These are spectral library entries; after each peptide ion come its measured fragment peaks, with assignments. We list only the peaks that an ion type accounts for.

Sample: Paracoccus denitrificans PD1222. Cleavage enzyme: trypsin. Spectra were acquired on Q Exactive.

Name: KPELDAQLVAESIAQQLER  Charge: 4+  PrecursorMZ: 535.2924
x=175.119 y=587 "y1"
x=226.155 y=122 "b2"
x=270.109 y=267 "AES-H2O internal"
x=287.135 y=38 "y2-NH3"
x=288.118 y=214 "AES internal"
x=300.156 y=97 "LDA internal"
x=304.162 y=388 "y2"
x=328.182 y=43 "y5-H2O++"
x=337.187 y=82 "y5++"
x=355.198 y=155 "b3"
x=364.191 y=71 "y6-NH3++"
x=383.193 y=196 "b7-NH3++"
x=387.189 y=43 "VAES internal"
x=391.707 y=113 "b7++"
x=400.219 y=46 "y3-NH3"
x=417.246 y=596 "y3"
x=448.249 y=92 "b8++"
x=455.215 y=119 "PELD internal"
x=468.281 y=40 "b4"
x=527.292 y=111 "y4-H2O"
x=528.276 y=126 "y4-NH3"
x=533.303 y=37 "b10++"
x=545.305 y=757 "y4"
x=583.310 y=372 "b5"
x=632.330 y=41 "b12-H2O++"
x=654.347 y=351 "b6"
x=656.338 y=231 "y5-NH3"
x=673.364 y=666 "y5"
x=727.377 y=149 "y6-NH3"
x=744.400 y=1000 "y6"
x=765.384 y=44 "b7-NH3"
x=782.405 y=967 "b7"
x=857.485 y=150 "y7"
x=878.463 y=75 "b8-NH3"
x=895.490 y=585 "b8"
x=944.519 y=329 "y8"
x=994.559 y=145 "b9"
x=1073.563 y=118 "y9"
x=1144.607 y=138 "y10"
x=1263.656 y=73 "b12-H2O"
Assignment confidence: 99%